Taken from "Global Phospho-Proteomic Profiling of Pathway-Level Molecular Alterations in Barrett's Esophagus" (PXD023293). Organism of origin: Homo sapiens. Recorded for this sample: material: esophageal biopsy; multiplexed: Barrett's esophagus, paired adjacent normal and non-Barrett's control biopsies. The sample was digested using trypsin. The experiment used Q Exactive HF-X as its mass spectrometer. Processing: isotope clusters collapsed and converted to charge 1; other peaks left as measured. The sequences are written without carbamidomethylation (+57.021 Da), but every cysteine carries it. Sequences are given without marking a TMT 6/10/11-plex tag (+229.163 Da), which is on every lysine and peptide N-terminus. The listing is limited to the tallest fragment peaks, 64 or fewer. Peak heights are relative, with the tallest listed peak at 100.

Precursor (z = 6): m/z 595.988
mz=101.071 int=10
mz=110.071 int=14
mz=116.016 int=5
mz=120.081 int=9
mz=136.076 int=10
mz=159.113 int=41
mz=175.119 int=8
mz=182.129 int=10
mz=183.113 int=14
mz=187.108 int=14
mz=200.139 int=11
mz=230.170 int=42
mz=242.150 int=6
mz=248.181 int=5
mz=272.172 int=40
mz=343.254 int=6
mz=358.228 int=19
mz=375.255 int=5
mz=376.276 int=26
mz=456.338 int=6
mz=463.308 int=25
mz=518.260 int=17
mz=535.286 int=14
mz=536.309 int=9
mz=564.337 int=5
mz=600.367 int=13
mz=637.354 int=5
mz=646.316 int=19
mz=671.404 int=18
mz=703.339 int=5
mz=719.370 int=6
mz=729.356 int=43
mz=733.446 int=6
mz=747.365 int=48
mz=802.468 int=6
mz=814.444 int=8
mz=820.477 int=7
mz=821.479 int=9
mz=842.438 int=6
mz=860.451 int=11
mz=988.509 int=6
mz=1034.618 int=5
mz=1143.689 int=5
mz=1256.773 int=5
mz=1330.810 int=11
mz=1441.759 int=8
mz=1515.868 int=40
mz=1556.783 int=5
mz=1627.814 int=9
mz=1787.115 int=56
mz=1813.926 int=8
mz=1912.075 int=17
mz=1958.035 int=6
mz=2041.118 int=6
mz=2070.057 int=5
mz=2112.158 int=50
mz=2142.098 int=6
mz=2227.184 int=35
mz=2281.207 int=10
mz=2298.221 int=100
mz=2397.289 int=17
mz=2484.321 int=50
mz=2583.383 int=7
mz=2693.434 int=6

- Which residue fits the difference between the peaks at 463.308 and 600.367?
  The step is 137.059; histidine (H) has residue mass 137.059 and matches it.

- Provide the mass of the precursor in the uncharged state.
  By the relation M = (m/z − 1.00728) × 6, M is 3569.884 Da.

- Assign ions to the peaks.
  y1+ 376.276, y2+ 463.308, y3+ 600.367, y4+ 671.404, y6+ 1143.689, y7+ 1256.773, y13+ 1912.075, y14+ 2041.118, y15+ 2112.158, y16+ 2227.184, y17+ 2298.221, y18+ 2397.289, y19+ 2484.321, y20+ 2583.383, b1+ 358.228, b2+ 518.260, b3+ 646.316, b4+ 747.365, b5+ 860.451, b6+ 988.509, y17-NH3+ 2281.207, y21-H2O+ 2693.434, b4-H2O+ 729.356, b5-H2O+ 842.438, a4+ 719.370, int(VS-CO) 159.113, int(VS) 187.108, int(LQ) 242.150, imm Q 101.071, imm H 110.071, cleaved tag 230.170

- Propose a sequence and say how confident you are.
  {"QCQTLQVSVADAEQRGENALKDAHSK": 0.99}